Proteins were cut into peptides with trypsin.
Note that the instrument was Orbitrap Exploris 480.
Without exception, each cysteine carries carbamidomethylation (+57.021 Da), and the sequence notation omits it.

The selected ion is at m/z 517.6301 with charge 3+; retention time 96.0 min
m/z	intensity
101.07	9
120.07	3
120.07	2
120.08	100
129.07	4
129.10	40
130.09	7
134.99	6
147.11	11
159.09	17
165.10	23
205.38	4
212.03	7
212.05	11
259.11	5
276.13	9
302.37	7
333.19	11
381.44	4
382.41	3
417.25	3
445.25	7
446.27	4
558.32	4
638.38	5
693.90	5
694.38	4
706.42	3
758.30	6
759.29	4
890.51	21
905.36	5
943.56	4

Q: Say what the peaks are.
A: y1 = 147.11, y2 = 333.19, y3 = 446.27, y5 = 706.42, y7 = 890.51, y11++ = 638.38, b2 = 276.13, y1-H2O = 129.10, y1-NH3 = 130.09, y12-NH3++ = 693.90, b2-NH3 = 259.11, b12-NH3++ = 694.38, PSFL internal = 445.25, imm(Q) = 101.07, imm(F) = 120.08, imm(W) = 159.09

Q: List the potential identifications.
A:
1. FQSGIKPSFLLWK | high

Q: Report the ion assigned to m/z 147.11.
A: At m/z 147.11: y1, corresponding to the last residue (K), charge 1+.

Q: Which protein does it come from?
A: Inner membrane mitoribosome receptor MBA1, mitochondrial (MBA1, P38300), residues 104 to 116.

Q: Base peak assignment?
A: The ion at m/z 120.08 is imm(F), corresponding to the immonium ion of phenylalanine.

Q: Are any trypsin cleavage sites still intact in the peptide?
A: Missed cleavages: none.